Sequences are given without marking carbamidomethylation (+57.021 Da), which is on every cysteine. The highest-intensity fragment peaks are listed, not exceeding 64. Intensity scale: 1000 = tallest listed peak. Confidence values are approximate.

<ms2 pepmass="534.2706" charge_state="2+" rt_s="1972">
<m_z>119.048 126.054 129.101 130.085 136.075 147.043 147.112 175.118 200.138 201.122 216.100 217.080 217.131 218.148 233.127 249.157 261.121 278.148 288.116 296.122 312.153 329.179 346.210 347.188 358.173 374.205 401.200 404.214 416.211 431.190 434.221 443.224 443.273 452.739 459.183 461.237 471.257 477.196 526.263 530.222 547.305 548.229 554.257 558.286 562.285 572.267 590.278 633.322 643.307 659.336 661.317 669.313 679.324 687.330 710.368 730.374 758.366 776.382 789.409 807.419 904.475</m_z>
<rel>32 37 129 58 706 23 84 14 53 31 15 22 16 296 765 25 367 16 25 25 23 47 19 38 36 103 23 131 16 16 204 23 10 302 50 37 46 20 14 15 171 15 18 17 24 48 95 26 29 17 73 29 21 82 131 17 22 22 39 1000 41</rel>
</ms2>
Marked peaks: y1 +K (147.112); y2 +A (218.148); y3 +E (347.188); y4 +S (434.221); y5 +I (547.305); y6 +Y (710.368); y7 +P (807.419); y7²⁺ (404.214); y8 +P (904.475); y8²⁺ (452.739); b2 +YP (261.121); b3 +P (358.173); y1-H2O (129.101); y1-NH3 (130.085); y2-H2O (200.138); y2-NH3 (201.122); y3-H2O (329.179); y4-H2O (416.211); y7-H2O (789.409); a2 (233.127); int. SE (217.080); int. SEA (288.116); int. PYI (374.205); int. ISEA (401.200); int. PYIS (461.237); int. PPYI (471.257); int. PPYIS (558.286); int. PYISE (590.278); int. PYISEA (661.317); int. PPYISE (687.330); imm. Y (136.075)
Peptide call: YPPYISEAK
Reliability: 0.99
Modified residues: none
Matched intensity: 88%
Bonds covered: 8 of 8
Protein: Neurotrimin (NTM, Q9P121)
Protein positions: 221-229
Measured neutral mass: 1066.527 Da
Order taken from the database: none

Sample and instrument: The specimen is from Homo sapiens. The fragments were produced by HCD.